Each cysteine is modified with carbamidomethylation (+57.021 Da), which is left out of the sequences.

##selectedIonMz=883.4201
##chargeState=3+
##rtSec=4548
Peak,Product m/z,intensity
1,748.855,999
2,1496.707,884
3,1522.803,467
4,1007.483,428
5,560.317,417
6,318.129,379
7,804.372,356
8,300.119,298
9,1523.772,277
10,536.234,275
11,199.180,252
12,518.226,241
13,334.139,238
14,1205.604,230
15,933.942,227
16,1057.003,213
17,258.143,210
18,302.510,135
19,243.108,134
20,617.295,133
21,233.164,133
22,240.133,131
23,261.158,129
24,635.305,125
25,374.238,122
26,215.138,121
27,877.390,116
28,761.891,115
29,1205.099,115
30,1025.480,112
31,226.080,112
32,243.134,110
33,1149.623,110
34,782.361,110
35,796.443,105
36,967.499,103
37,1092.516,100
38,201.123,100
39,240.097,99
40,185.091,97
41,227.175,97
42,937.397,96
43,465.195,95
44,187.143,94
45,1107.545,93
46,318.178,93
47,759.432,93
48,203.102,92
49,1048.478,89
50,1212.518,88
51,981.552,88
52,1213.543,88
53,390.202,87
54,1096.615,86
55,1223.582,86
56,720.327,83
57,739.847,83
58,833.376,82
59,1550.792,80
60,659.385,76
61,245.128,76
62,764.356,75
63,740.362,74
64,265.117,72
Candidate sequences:
1. TTDFAVFLEQPGCSQGNHVWVQK 0.99
Mass error: -3.9 ppm; Explained intensity: 65%; Backbone bonds with an ion: 12 of 22; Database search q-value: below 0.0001; Protein: Cysteine and histidine-rich domain-containing protein (A0A7M6UVB2); Order not fixed by the main ion series: L8-Q10, P11-Q15, G16-N17, V21-K23
Peak labels: y_3 = 374.238, y_4 = 560.317, y_5 = 659.385, y_6 = 796.443, y_8 = 967.499, y_13 = 1496.707, y_13^2 = 748.855, y_16^2 = 933.942, y_17^2 = 1007.483, y_18^2 = 1057.003, y_19^2 = 1092.516, y_21^2 = 1223.582, b_2 = 203.102, b_3 = 318.129, b_4 = 465.195, b_5 = 536.234, b_6 = 635.305, b_7 = 782.361, y_2-NH3 = 258.143, y_13-H2O^2 = 739.847, y_14-NH3^2 = 804.372, b_2-H2O = 185.091, b_3-H2O = 300.119, b_5-H2O = 518.226, b_6-H2O = 617.295, b_7-H2O = 764.356, int LE-CO = 215.138, int FL-CO = 233.164, int LE = 243.134, int FL = 261.158, int FAV = 318.178, int DFA = 334.139, int FLE = 390.202

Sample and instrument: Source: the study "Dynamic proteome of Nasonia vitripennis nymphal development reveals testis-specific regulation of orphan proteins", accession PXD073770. Sampled organism(s): Nasonia vitripennis. Digestion was done with trypsin. The experiment used Q Exactive HF as its mass spectrometer.